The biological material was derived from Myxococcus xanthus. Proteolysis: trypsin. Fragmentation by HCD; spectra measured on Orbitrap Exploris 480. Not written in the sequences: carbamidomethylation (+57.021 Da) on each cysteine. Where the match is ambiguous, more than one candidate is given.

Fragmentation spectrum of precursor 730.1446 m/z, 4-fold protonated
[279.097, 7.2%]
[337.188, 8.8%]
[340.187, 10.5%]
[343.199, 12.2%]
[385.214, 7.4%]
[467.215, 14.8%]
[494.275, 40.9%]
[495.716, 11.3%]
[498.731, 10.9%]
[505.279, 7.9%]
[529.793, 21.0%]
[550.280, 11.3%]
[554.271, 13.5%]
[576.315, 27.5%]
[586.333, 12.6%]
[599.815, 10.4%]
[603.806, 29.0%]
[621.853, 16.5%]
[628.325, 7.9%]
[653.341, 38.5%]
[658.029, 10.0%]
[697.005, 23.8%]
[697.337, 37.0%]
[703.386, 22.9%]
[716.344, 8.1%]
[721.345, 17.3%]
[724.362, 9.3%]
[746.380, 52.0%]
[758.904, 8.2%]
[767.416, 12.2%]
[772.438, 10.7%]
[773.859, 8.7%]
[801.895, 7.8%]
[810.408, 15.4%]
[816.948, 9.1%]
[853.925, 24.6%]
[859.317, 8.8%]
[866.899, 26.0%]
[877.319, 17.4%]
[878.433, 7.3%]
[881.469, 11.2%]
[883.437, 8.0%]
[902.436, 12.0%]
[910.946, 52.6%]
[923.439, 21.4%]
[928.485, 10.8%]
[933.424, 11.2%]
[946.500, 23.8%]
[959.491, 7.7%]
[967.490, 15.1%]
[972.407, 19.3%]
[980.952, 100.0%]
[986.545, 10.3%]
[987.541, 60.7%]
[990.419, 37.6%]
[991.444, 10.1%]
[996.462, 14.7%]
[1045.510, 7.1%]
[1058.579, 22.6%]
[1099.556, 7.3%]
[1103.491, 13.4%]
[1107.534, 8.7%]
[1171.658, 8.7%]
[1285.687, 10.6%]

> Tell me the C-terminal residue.
Arginine (R).

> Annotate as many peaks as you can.
987.541 [y9], 494.275 [y9^2], 1058.579 [y10 +A], 529.793 [y10^2], 1171.658 [y11 +I], 586.333 [y11^2], 621.853 [y12^2 +A], 703.386 [y13^2 +Y], 767.416 [y14^2 +Q], 816.948 [y15^2 +V], 881.469 [y16^2 +E], 986.545 [y18^2 +PI], 658.029 [y18^3], 505.279 [b4], 576.315 [b5 +A], 337.188 [b6^2 +P], 772.438 [b7 +V], 946.500 [b9 +SS], 1285.687 [b12 +PIE], 758.904 [y14-NH3^2], 928.485 [b9-H2O], 340.187 [int PIE]

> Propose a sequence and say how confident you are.
KYNVAPVSSPIEVQYAIAPGTAMVQKR
Probability: 0.99
Probably co-isolated: VKDLWDRGEVGPDSLCWR (3+), giving 343.199 [b3], 721.345 [y5], 933.424 [y7], 1099.556 [b9]